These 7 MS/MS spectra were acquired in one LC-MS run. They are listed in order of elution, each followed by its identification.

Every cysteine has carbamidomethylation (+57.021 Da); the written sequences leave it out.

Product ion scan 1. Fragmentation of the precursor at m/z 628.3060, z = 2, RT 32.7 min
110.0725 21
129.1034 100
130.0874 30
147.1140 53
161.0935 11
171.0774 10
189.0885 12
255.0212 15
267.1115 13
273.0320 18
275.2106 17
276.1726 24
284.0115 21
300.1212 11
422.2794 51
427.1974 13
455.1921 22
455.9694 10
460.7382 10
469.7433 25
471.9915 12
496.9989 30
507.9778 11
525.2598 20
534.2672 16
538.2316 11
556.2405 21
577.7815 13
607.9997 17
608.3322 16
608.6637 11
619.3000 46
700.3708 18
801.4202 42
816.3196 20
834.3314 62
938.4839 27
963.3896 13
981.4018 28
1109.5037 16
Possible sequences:
1) TSEHTYDFKK: high, 99%
Calculated monoisotopic mass: 1254.5881 Da
Source protein: Ribonucleoside-diphosphate reductase large subunit (RRM1, P23921)
Ions assigned:
mz,ion
129.1034,y1-H2O
834.3314,b7
147.1140,y1
422.2794,y3
619.3000,parent-H2O^2+
801.4202,y6
130.0874,y1-NH3
981.4018,b8
938.4839,y7
469.7433,y7^2+
276.1726,int. FK
455.1921,b4
110.0725,immonium H
556.2405,b5
525.2598,y8-H2O^2+
816.3196,b7-H2O
700.3708,y5
275.2106,y2
534.2672,y8^2+
1109.5037,b9
963.3896,b8-H2O
427.1974,a4
577.7815,y9^2+
267.1115,int. EH
189.0885,b2
161.0935,a2
300.1212,b3-H2O
538.2316,b5-H2O
171.0774,b2-H2O
460.7382,y7-H2O^2+

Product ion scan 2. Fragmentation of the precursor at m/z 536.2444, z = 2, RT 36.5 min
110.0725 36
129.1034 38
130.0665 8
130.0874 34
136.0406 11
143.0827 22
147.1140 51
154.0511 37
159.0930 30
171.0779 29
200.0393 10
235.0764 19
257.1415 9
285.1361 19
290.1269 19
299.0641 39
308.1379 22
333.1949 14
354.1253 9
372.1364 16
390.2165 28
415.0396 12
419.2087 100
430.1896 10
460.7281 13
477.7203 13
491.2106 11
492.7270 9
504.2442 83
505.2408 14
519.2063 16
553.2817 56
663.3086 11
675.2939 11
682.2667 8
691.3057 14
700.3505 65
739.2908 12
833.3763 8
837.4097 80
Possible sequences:
1) SM[Oxidation]HFYGWK: high, 99%
Calculated monoisotopic mass: 1070.4644 Da
Source protein: Ribonucleoside-diphosphate reductase large subunit (RRM1, P23921)
Ions assigned:
mz,ion
419.2087,y6^2+
504.2442,parent-CH4SO^2+
837.4097,y6
700.3505,y5
553.2817,y4
147.1140,y1
129.1034,y1-H2O
110.0725,immonium H
130.0874,y1-NH3
159.0930,immonium W
171.0779,b2-CH4SO
390.2165,y3
308.1379,b3-CH4SO
285.1361,int. HF
235.0764,b2
372.1364,b3
519.2063,b4
333.1949,y2
460.7281,y7-CH4SO^2+
739.2908,b6
675.2939,b6-CH4SO
491.2106,a4
257.1415,int. HF-CO
492.7270,y7^2+
354.1253,b3-H2O
682.2667,b5

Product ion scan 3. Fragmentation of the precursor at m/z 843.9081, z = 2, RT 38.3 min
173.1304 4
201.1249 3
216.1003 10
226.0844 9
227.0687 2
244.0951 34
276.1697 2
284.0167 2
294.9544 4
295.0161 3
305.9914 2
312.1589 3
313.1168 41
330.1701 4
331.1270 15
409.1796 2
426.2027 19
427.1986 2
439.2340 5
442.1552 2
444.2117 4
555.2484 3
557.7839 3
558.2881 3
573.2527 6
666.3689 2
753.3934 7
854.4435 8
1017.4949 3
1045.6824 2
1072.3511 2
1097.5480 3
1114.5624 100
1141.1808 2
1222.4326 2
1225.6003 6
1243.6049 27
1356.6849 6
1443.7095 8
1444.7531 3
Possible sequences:
1) NESIEPYTSNIYTR: high, 99%
Calculated monoisotopic mass: 1685.7897 Da
Source protein: Ribonucleoside-diphosphate reductase large subunit (RRM1, P23921)
Ions assigned:
mz,ion
1114.5624,y9
313.1168,b3-H2O
244.0951,b2
1243.6049,y10
426.2027,b4-H2O
331.1270,b3
216.1003,a2
226.0844,b2-H2O
854.4435,y7
1443.7095,y12
753.3934,y6
573.2527,b5
1225.6003,y10-H2O
1356.6849,y11
439.2340,y3
173.1304,int. SI-CO
330.1701,int. ESI
444.2117,b4
558.2881,y9^2+ M+1
201.1249,int. SI
1017.4949,y8
555.2484,b5-H2O
557.7839,y9^2+
1097.5480,y9-NH3
312.1589,int. ESI-H2O
276.1697,y2
227.0687,b2-NH3
666.3689,y5

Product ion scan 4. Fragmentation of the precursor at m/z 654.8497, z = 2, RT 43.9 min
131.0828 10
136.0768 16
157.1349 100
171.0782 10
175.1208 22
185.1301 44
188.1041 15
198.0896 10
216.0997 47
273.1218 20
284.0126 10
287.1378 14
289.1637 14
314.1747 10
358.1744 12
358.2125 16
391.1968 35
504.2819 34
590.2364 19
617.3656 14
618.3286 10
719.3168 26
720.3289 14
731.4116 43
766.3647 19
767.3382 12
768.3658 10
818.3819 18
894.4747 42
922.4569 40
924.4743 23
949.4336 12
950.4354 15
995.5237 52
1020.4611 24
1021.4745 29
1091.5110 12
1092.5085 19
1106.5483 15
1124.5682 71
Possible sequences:
1) AIETYNLLSER: high, 99%
Calculated monoisotopic mass: 1307.6721 Da
Source protein: Ribonucleoside-diphosphate reductase large subunit (RRM1, P23921)
Ions assigned:
mz,ion
157.1349,a2
1124.5682,y9
995.5237,y8
185.1301,b2
731.4116,y6
894.4747,y7
391.1968,y3
504.2819,y4
175.1208,y1
136.0768,immonium Y
1106.5483,y9-H2O
617.3656,y5
287.1378,y2-NH3
314.1747,b3

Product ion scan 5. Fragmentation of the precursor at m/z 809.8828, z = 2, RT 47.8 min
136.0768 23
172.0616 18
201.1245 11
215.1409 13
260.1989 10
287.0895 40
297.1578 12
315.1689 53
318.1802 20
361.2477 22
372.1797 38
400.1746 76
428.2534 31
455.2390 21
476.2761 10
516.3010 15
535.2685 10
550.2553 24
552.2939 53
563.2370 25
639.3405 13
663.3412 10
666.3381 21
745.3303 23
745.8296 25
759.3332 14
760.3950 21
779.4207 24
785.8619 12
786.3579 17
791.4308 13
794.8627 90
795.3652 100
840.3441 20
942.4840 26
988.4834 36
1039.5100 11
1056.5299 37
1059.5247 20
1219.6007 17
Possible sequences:
1) [Acetyl]-EDLYNYINPHNGK: high, 99%
Calculated monoisotopic mass: 1617.7423 Da
Source protein: Ribonucleoside-diphosphate reductase large subunit (RRM1, P23921)
Ions assigned:
mz,ion
400.1746,b3
552.2939,y5
287.0895,b2
372.1797,a3
1056.5299,y9
942.4840,y8
563.2370,b4
779.4207,y7
136.0768,immonium Y
666.3381,y6
455.2390,y4
318.1802,y3
840.3441,b6
172.0616,b1
1219.6007,y10
1039.5100,y9-NH3
535.2685,y5-NH3

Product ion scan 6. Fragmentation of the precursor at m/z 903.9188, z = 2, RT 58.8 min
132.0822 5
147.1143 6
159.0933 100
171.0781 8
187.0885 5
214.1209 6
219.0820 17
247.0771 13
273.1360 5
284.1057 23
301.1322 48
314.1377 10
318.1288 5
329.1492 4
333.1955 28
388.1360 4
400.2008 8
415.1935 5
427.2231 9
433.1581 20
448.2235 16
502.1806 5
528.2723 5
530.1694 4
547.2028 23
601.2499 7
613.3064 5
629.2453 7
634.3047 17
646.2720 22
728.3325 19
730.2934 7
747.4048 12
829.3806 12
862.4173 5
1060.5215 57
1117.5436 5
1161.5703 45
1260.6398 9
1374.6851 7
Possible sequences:
1) DMWNVTPTDLWDWK: high, 99%
Calculated monoisotopic mass: 1805.8083 Da
Source protein: Ribonucleoside-diphosphate reductase large subunit (RRM1, P23921)
Ions assigned:
mz,ion
159.0933,immonium W
1060.5215,y8
301.1322,int. WN
1161.5703,y9
333.1955,y2
547.2028,b4
646.2720,b5
433.1581,b3
728.3325,int. PTDLWD
634.3047,y4
219.0820,a2
448.2235,y3
247.0771,b2
314.1377,int. PTD
1260.6398,y10
427.2231,int. PTDL
400.2008,int. WNV
730.2934,b6-NH3
1374.6851,y11
629.2453,b5-NH3
214.1209,int. NV
147.1143,y1
273.1360,int. WN-CO
862.4173,y6
613.3064,int. PTDLW
318.1288,int. MW

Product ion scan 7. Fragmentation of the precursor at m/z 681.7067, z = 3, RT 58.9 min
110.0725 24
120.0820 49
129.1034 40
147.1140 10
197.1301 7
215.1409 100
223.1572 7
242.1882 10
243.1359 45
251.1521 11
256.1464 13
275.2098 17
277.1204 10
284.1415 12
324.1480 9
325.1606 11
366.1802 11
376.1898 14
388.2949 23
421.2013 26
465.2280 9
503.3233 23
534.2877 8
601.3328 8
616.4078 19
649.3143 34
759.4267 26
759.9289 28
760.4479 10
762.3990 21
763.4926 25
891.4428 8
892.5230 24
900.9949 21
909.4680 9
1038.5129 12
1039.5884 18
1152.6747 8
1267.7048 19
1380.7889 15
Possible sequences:
1) LEPWHLDIFEFLDLKK: high, 99%
Calculated monoisotopic mass: 2042.0877 Da
Source protein: Ribonucleoside-diphosphate reductase large subunit (RRM1, P23921)
Ions assigned:
mz,ion
215.1409,a2
120.0820,immonium F
243.1359,b2
129.1034,y1-H2O
649.3143,int. PWHLD
759.9289,y12^2+ M+1
421.2013,int. PWH
759.4267,y12^2+
892.5230,y7
110.0725,immonium H
503.3233,y4
388.2949,y3
900.9949,y14^2+
762.3990,int. PWHLDI
1267.7048,y10
616.4078,y5
1039.5884,y8
275.2098,y2
1380.7889,y11
376.1898,int. DIF
256.1464,int. PW-CO
284.1415,int. PW
251.1521,int. HL
366.1802,int. HLD
242.1882,int. LK
277.1204,int. FE
147.1140,y1
324.1480,int. WH
891.4428,b7
1152.6747,y9
534.2877,int. PWHL
223.1572,int. HL-CO

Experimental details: Source species: Homo sapiens. The experiment used HCD for fragmentation.